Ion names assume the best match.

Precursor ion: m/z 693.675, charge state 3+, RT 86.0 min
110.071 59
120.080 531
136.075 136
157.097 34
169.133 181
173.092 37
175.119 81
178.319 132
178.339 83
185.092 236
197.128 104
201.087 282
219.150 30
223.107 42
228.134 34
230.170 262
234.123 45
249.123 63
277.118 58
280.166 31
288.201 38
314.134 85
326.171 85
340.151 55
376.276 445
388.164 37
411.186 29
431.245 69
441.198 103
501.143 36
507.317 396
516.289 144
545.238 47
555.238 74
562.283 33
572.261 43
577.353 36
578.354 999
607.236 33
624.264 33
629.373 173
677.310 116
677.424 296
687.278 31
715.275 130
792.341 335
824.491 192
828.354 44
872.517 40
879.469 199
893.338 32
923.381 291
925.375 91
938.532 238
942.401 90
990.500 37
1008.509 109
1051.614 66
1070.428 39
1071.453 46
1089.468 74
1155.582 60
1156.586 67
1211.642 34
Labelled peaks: 376.276 [y_1] | 507.317 [y_2] | 578.354 [y_3] | 677.424 [y_4] | 824.491 [y_5] | 938.532 [y_6] | 1051.614 [y_7] | 1211.642 [y_8] | 185.092 [b_2] | 314.134 [b_3] | 411.186 [b_4] | 157.097 [a_2] | 169.133 [PV-CO internal] | 173.092 [AE-CO internal] | 197.128 [PV internal] | 201.087 [AE internal] | 228.134 [IN internal] | 326.171 [EPV internal] | 388.164 [NC(+57.02)I internal] | 441.198 [PVED internal] | 555.238 [PVEDN internal] | 715.275 [PVEDNC(+57.02) internal] | 120.080 [imm(F)] | 230.170 [intact tag]
Top candidate: (+42.01)-AAEPVEDNC(+57.02)INFVAMK(+229.16)
Estimated confidence: firm
Formula: C87[13C]4H144N21[15N]O29S2 | Theoretical neutral mass: 2078.0016 Da | Explained intensity: 61% | Bonds covered: 11 of 15 | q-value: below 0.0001 | Neutral mass: 2078.003 Da | Order not shown by the fragments: A1-A2, V5-N8

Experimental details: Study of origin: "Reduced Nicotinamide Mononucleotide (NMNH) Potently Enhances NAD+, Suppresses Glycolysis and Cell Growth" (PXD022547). The sample analysed here came from Homo sapiens. The sample: material: cultured cells. The proteins had been digested by trypsin. The measurements used Orbitrap Fusion Lumos as the mass spectrometer and HCD for fragmentation.